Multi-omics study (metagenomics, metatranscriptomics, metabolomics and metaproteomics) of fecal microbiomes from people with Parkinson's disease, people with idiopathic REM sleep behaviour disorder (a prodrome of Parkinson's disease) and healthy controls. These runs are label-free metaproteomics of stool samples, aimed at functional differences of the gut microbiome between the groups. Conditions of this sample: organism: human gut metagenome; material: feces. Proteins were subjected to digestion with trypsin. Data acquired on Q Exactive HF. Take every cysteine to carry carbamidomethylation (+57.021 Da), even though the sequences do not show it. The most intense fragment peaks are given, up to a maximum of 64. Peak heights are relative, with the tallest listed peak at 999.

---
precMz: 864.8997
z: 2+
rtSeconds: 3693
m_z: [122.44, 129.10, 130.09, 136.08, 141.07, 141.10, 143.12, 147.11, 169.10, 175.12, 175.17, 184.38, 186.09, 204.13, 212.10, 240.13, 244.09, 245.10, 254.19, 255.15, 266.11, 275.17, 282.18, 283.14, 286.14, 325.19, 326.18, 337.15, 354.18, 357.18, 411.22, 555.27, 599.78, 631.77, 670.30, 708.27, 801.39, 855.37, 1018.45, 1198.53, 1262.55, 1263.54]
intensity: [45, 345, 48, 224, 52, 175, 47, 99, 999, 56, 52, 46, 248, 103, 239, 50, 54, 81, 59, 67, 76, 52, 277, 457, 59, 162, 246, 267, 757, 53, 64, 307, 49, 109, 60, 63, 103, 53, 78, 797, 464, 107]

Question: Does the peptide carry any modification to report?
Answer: Yes, as follows: oxidation on M7.

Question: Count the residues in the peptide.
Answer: 16 residues long.

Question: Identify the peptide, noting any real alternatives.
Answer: ANPAIPM[Oxidation]YNADGSYTK [99%]

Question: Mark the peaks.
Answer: internal PA at 169.10; y11-CH4SO at 1198.53; b4 at 354.18; y11 at 1262.55; b3 at 283.14; y1-H2O at 129.10; y5 at 555.27; internal PAI at 282.18; b4-NH3 at 337.15; b2 at 186.09; a4 at 326.18; internal NP at 212.10; immonium Y at 136.08; internal PA-CO at 141.10; y11++ at 631.77; y11 isotope at 1263.54; y1 at 147.11; internal PM[Oxidation] at 245.10; y9 at 1018.45; b3-NH3 at 266.11; a3 at 255.15; y3 at 411.22; internal PM[Oxidation]YNAD at 708.27; y6 at 670.30; internal ADG at 244.09; y8 at 855.37; y11-CH4SO++ at 599.78; y1-NH3 at 130.09